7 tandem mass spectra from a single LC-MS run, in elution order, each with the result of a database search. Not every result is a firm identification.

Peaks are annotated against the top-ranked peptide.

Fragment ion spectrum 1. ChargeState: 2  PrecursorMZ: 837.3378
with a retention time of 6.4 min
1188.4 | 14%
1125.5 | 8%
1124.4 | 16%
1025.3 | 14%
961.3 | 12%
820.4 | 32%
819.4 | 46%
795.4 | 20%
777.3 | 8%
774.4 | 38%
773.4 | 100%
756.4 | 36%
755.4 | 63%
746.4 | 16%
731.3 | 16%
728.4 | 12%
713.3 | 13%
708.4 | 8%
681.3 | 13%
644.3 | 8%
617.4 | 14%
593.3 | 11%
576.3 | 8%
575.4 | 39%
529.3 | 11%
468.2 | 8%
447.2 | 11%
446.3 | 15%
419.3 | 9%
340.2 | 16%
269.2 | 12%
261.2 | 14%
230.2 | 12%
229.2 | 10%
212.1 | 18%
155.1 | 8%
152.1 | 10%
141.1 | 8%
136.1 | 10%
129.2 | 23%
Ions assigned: 261.2 is y2, 446.3 is y4, 593.3 is y5, 708.4 is y6, 795.4 is y7, 1025.3 is y9, 1188.4 is y10, 773.4 is y14++, 575.4 is y5-H2O, 777.3 is y7-H2O, 340.2 is b5-H2O, 468.2 is b6-H2O, 746.4 is b8-H2O, 229.2 is a4, 129.2 is b2 or y1-H2O, 136.1 is immonium Y, 576.3 is y5-H2O isotope
Best candidate: GAAGTQYDDSN(+0.98)M(+15.99)GQNK (prob. 0.90)
Elemental formula: C65H100N20O30S
Calculated mass: 1672.6635 Da
Precursor mass error: -1.5 ppm
Backbone bonds with an ion: 8 of 15

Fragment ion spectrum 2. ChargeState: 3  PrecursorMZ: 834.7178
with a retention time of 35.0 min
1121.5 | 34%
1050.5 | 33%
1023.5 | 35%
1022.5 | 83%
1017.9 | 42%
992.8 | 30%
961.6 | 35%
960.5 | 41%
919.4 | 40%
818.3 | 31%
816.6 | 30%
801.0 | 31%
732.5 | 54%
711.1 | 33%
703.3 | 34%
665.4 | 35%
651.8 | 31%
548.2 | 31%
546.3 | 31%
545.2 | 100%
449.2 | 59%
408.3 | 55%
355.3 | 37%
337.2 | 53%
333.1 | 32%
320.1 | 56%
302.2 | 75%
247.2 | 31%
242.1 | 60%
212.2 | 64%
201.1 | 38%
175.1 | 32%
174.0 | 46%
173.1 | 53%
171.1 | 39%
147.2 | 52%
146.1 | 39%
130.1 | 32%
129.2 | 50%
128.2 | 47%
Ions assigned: nothing assigned
Best candidate: no reliable match

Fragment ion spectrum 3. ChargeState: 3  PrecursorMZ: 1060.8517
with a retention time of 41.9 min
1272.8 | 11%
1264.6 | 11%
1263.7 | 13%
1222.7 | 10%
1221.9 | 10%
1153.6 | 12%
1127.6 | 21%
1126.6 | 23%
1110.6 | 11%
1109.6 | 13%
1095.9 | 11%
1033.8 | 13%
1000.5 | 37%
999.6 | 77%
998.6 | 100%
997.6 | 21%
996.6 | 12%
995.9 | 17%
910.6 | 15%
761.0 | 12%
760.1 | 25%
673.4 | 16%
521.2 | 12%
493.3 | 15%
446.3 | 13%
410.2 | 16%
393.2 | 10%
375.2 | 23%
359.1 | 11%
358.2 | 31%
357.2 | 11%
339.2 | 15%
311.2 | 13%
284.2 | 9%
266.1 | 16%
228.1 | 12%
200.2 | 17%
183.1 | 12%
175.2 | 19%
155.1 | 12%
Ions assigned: 175.2 is y1, 446.3 is y4, 673.4 is y6, 998.6 is y9, 1127.6 is y10, 995.9 is y19++, 1095.9 is y21++, 1153.6 is y22++, 1272.8 is y24++, 228.1 is b2, 1109.6 is y10-H2O, 1263.7 is y24-H2O++, 200.2 is a2, 357.2 is b3-H2O or y3-H2O, 358.2 is b3-NH3 or y3-NH3, 375.2 is y3 or b3, 999.6 is y9 isotope
Best candidate: QVM(+15.99)VYTHDSIGLGEDGPTHQ(+0.98)PVEQVASLR (prob. 0.45); or QVM(+15.99)VYTHDSIGLGEDGPTHQPVEQVASLR picked at isotope +1 (prob. 0.40)
The extra dalton could be deamidation or an isotope peak.

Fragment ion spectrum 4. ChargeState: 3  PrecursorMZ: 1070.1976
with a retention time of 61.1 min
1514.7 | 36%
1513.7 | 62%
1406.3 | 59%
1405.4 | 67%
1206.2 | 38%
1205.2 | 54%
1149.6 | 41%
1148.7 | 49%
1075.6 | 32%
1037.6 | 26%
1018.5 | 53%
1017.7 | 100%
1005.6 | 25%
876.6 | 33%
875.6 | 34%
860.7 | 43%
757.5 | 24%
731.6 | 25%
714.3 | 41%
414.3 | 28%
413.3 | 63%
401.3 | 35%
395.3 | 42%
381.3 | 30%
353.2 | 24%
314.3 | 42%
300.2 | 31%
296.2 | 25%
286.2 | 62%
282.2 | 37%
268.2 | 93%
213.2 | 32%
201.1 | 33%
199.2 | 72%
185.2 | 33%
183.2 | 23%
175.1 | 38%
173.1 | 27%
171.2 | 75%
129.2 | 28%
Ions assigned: 175.1 is y1, 714.3 is y7, 731.6 is y13++, 860.7 is y15++, 1017.7 is y18++, 1148.7 is y20++, 1205.2 is y21++, 1405.4 is y25++, 199.2 is b2, 286.2 is b3, 268.2 is b3-H2O, 381.3 is b4-H2O, 171.2 is a2
Best candidate: VVSLPSTDIFDAQDEEYRESVLPSNVAAR picked at isotope +1 (prob. 0.35)

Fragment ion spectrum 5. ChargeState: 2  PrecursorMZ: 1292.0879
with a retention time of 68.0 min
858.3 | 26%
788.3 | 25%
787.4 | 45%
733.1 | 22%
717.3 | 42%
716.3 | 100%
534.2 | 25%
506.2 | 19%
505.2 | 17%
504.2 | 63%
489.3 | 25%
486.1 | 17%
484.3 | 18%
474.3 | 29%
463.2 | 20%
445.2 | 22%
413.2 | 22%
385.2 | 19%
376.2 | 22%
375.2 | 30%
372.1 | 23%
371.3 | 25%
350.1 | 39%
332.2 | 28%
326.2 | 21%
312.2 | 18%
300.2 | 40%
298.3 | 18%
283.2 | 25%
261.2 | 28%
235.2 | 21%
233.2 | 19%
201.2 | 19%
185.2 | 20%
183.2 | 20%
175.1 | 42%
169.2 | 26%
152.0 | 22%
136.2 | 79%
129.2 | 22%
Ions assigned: 175.1 is y1, 375.2 is y3, 504.2 is y4, 716.3 is y6, 787.4 is y7, 858.3 is y8, 235.2 is b2, 350.1 is b3, 463.2 is b4, 534.2 is b5, 332.2 is b3-H2O, 445.2 is b4-H2O, 506.2 is a5, 505.2 is y4 isotope, 717.3 is y6 isotope, 788.3 is y7 isotope
Best candidate: YADLALM(+15.99)IANAEENW(+3.99)AAPDEAER (prob. 0.35)

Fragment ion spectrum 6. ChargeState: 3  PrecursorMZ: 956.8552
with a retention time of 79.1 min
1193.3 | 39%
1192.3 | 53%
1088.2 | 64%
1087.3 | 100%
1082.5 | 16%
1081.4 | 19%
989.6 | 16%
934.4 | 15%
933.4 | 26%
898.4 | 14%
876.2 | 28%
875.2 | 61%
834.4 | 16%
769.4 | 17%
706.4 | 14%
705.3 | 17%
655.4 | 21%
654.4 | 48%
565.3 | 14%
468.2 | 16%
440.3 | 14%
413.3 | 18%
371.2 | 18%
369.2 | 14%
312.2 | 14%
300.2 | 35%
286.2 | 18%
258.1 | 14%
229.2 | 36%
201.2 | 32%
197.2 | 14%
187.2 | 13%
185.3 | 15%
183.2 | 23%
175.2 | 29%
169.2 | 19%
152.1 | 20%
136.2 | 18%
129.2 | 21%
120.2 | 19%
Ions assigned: 175.2 is y1, 187.2 is y3++, 654.4 is y6, 769.4 is y7, 875.2 is y17++, 1087.3 is y21++, 229.2 is b2, 300.2 is b3, 371.2 is b4, 565.3 is b6-H2O, 201.2 is a2, 468.2 is b5-H2O or y4-H2O, 1192.3 is y23++ or b24++, 655.4 is y6 isotope
Best candidate: DLAAN(+0.98)PIPVLDGELVGALRPSDAPLTPR (prob. 0.15); or DLAANPIPVLDGELVGALRPSDAPLTPR picked at isotope +1 (prob. 0.10)

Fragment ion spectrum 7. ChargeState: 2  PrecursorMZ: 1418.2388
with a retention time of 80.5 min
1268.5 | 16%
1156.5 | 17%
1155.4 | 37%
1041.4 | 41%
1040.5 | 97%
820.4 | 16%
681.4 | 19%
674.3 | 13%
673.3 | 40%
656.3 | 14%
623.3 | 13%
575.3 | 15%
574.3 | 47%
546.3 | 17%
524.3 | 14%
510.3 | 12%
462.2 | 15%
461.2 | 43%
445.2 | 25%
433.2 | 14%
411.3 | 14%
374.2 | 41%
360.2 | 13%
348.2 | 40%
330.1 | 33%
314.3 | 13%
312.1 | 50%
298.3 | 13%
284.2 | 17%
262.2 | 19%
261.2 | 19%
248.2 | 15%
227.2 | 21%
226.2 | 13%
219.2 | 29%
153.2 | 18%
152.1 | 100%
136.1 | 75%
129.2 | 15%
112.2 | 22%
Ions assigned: 673.3 is y6, 820.4 is y7, 1040.5 is y9, 1155.4 is y10, 1268.5 is y11, 227.2 is b2, 374.2 is b3, 445.2 is b4, 574.3 is b5, 656.3 is y6-NH3, 546.3 is a5, 136.1 is immonium Y, 575.3 is b5 isotope, 674.3 is y6 isotope, 1041.4 is y9 isotope, 1156.5 is y10 isotope
Best candidate: IIM(+15.99)AEIPSLLGNVTVIN(+0.98)GYFPQGESR (prob. 0.90)
Elemental formula: C127H203N31O40S
Calculated mass: 2834.4524 Da
Precursor mass error: +3.7 ppm
Backbone bonds with an ion: 9 of 25

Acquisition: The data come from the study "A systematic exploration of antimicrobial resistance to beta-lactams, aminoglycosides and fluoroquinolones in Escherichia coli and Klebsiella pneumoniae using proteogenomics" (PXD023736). Species: Escherichia coli. Overnight Mueller-Hinton II broth cultures pelleted; lysis in deoxycholate buffer with heat and sonication, reduction, alkylation, acetone precipitation, trypsin digestion; nano-LC C18 90-min gradient, Orbitrap Fusion Lumos DDA, HCD with ion trap MS/MS. Cleavage enzyme: trypsin. Spectra were recorded on Orbitrap Fusion Lumos using HCD fragmentation. Fragment masses are of low resolution, good to about 0.5 m/z.